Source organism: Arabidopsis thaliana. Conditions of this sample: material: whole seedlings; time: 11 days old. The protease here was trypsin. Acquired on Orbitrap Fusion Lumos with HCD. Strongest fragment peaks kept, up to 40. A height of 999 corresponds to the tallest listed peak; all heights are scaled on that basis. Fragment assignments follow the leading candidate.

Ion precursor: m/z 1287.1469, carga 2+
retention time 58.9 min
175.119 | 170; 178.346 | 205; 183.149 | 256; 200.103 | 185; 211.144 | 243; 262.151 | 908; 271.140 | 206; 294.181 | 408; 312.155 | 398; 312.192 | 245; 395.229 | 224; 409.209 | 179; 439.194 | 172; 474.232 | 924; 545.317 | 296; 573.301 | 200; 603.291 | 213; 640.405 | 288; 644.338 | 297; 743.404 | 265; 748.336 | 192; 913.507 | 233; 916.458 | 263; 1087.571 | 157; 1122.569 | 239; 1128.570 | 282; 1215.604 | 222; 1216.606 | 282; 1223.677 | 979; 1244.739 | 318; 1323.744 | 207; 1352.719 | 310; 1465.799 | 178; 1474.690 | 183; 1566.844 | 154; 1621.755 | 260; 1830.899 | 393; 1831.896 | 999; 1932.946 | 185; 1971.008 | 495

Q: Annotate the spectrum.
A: [(175.12, "y1 +R"), (262.15, "y2 +S"), (474.23, "y4 +PD"), (573.30, "y5 +V"), (644.34, "y6 +A"), (743.40, "y7 +V"), (913.51, "y9 +GI"), (1223.68, "y12 +PNV"), (1352.72, "y13 +E"), (1465.80, "y14 +I"), (1566.84, "y15 +T"), (1971.01, "y18 +PFC[Carbamidomethyl]"), (200.10, "b2 +AQ"), (271.14, "b3 +A"), (603.29, "b6 +ANF"), (1830.90, "b17"), (439.19, "b5-NH3"), (312.16, "int VPD"), (748.34, "int PFC[Carbamidomethyl]TIE")]

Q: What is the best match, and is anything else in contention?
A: {"AQAANFPFC[Carbamidomethyl]TIEPNVGIVAVPDSR": "very strong"}

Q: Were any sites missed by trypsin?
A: No, none.

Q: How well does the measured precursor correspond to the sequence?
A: Against the calculated m/z of 1287.1445, the error is +1.9 ppm.